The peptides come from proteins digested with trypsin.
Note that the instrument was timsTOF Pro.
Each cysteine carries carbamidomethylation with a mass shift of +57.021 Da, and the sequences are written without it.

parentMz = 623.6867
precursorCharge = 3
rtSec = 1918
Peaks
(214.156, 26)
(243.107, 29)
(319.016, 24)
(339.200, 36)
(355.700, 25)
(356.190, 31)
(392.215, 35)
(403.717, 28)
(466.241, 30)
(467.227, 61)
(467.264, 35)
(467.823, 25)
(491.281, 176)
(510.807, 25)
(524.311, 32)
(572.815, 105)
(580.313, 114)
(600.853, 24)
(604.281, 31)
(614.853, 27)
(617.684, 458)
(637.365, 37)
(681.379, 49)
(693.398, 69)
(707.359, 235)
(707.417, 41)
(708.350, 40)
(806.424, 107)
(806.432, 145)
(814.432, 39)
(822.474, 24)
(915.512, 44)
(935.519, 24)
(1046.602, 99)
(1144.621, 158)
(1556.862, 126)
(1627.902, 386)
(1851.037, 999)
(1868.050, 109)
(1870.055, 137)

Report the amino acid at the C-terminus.
Lysine, i.e. K.

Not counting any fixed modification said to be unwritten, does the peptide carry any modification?
Negative.

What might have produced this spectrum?
  QIAGNLKPGAIVTDVGSTK (99%)

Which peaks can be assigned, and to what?
214.156 is a2, 243.107 is int(AGN), 392.215 is y4, 403.717 is y8 2+, 466.241 is b5-H2O, 467.227 is b5-NH3, 467.264 is b10-NH3 2+, 491.281 is y5, 572.815 is y12 2+, 580.313 is b6-NH3, 617.684 is precursor-H2O 3+, 681.379 is b14-NH3 2+, 693.398 is y14 2+, 707.359 is y7, 707.417 is b7-H2O, 806.424 is y8, 822.474 is b8, 1046.602 is b11-NH3, 1144.621 is y12, 1556.862 is y16, 1627.902 is y17

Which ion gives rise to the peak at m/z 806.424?
For m/z 806.424, the assignment is y8: the last 8 residues (VTDVGSTK), charge 1+.

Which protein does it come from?
prephenate dehydrogenase (tyrC, Q57AR6), residues 85 to 103.

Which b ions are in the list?
b8.